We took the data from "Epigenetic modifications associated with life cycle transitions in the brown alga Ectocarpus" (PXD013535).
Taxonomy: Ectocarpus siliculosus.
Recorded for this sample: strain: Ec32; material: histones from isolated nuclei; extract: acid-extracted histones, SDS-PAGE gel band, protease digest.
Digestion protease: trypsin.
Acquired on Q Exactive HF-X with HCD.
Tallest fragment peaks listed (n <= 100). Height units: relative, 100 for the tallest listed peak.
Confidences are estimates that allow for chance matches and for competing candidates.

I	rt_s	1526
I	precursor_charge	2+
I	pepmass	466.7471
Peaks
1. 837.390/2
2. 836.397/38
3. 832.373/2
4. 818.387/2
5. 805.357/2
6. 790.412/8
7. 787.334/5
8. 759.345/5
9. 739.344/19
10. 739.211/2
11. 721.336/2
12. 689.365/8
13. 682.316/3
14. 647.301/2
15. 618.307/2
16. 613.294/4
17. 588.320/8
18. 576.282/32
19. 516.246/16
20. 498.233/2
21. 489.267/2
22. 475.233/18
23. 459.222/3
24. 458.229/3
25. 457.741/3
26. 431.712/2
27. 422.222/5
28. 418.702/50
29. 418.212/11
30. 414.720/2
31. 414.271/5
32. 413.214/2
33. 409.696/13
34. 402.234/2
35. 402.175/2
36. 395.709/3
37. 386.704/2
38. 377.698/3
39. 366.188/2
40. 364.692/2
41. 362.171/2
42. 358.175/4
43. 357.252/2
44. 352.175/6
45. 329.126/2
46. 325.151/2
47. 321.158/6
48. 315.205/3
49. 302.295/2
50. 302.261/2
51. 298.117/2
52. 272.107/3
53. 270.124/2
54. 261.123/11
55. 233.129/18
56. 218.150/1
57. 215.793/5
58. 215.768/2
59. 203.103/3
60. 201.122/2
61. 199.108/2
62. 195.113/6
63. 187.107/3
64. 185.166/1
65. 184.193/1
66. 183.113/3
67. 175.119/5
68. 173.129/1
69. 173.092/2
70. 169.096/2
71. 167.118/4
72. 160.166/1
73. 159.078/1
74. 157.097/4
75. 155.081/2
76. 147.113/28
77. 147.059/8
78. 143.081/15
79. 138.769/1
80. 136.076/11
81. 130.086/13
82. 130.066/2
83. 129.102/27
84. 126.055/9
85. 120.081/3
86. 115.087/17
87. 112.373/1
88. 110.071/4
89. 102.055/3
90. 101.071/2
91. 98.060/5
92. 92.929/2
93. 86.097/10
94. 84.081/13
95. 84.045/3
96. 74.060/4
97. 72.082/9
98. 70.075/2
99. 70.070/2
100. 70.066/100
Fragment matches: P immonium at 70.07; y1 at 147.11; y1-H2O at 129.10; a2 at 115.09; b2 at 143.08; K-NH3 immonium at 84.08; y1-NH3 at 130.09; L/I immonium at 86.10; y6 at 689.37; y5 at 588.32; y7 at 790.41; y8-H2O^2+ at 422.22; y4 at 414.27; T immonium at 74.06; parent-NH3^2+ at 458.23; parent-H2O^2+ at 457.74; y7^2+ at 395.71; y7-H2O^2+ at 386.70; C[Propionamide]GP internal at 329.13; y3 at 357.25
Possible sequences:
- AATTC[Propionamide]GPLK 0.90
Modifications: propionamide on C5
Chemical formula: C39H69N11O13S
Mass error: -0.1 ppm
Share of listed intensity explained: 39%
Source protein: Ribulose bisphosphate carboxylase large chain (rbcL, D1J7D6)
Residues: 451-459
Measured neutral mass: 931.480 Da